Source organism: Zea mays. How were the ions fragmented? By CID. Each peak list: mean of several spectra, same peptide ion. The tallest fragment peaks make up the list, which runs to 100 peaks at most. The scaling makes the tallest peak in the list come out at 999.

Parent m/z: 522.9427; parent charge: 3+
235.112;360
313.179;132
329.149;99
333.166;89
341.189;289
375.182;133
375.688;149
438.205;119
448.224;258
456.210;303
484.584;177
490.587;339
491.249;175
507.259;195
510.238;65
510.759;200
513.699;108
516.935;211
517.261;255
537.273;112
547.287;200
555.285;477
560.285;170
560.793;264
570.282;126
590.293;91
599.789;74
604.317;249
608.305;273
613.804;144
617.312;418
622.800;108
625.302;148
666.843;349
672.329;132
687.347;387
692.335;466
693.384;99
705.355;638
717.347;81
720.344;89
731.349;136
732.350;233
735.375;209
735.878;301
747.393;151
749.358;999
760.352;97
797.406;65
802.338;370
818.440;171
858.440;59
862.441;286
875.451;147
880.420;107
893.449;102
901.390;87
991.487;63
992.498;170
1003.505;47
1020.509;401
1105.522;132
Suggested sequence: PHVNVGTLGHVDHGK - 99%
Mods: none
Elemental formula: C68H107N23O20
Theoretical neutral mass: 1565.8063 Da
Share of listed intensity explained: 70%
Bonds covered: 12 of 14
Peak assignments: 235.112 = b2, 313.179 = int VNV, 341.189 = y3, 375.182 = y7++, 438.205 = y4-H2O, 448.224 = b4, 456.210 = y4, 490.587 = y14+++, 510.759 = y10++, 516.935 = parent-H2O+++, 517.261 = parent-NH3+++, 537.273 = y5-H2O, 547.287 = b5, 555.285 = y5, 560.285 = y11++, 604.317 = b6, 608.305 = y12-H2O++, 613.804 = b12++, 617.312 = y12++, 666.843 = y13++, 687.347 = b7-H2O, 692.335 = y6, 705.355 = b7, 731.349 = y7-H2O, 735.375 = y14++, 735.878 = y14++ M+1, 749.358 = y7, 818.440 = b8, 858.440 = b9-NH3, 862.441 = y8, 875.451 = b9, 1020.509 = y10